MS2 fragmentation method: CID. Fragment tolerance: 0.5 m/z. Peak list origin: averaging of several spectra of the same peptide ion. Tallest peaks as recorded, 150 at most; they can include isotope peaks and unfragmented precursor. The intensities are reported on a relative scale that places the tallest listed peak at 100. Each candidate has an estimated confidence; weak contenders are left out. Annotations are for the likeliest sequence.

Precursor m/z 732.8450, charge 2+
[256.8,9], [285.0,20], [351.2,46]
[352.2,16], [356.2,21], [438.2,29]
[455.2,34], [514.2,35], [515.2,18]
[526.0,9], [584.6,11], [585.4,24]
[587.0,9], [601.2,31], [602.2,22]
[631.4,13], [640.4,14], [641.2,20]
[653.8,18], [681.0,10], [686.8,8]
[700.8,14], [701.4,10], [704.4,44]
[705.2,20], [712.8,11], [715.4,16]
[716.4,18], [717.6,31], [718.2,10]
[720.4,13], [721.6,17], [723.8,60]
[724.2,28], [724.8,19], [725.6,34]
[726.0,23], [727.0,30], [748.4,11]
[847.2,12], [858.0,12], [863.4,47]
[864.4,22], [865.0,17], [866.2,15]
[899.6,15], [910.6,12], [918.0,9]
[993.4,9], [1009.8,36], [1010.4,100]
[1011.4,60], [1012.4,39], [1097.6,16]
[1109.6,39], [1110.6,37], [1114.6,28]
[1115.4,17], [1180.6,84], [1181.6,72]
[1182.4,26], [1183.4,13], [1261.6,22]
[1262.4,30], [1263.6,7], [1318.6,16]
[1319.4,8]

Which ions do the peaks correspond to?
| m/z | ion |
|---|---|
| 351.2 | y3 +FGK |
| 514.2 | y4 +Y |
| 601.2 | y5 +S |
| 748.4 | y6 +M(+15.99) |
| 863.4 | y7 +D |
| 1010.4 | y8 +F |
| 1109.6 | y9 +V |
| 1180.6 | y10 +A |
| 640.4 | y11^2+ +V |
| 285.0 | b3 +NAV |
| 356.2 | b4 +A |
| 455.2 | b5 +V |
| 717.6 | b7 +FD |
| 1114.6 | b10 +M(+15.99)SY |
| 1261.6 | b11 +F |
| 1318.6 | b12 +G |
| 993.4 | y8-NH3 |
| 438.2 | b5-NH3 |
| 585.4 | b6-NH3 |
| 1097.6 | b10-NH3 |
| 723.8 | parent-H2O^2+ |
| 352.2 | y3 13C |
| 1011.4 | y8 13C |
| 1115.4 | b10 13C |
| 1181.6 | y10 13C |
| 1319.4 | b12 13C |

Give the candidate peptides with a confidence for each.
  NAVAVFDM(+15.99)SYFGK (very high)

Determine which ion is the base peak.
m/z 1010.4 is identified as y8, representing the last 8 residues (FDMSYFGK), charge 1+.

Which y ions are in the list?
y3, y4, y5, y6, y7, y8, y9, y10 and y11.

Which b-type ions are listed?
b3, b4, b5, b7, b10, b11 and b12.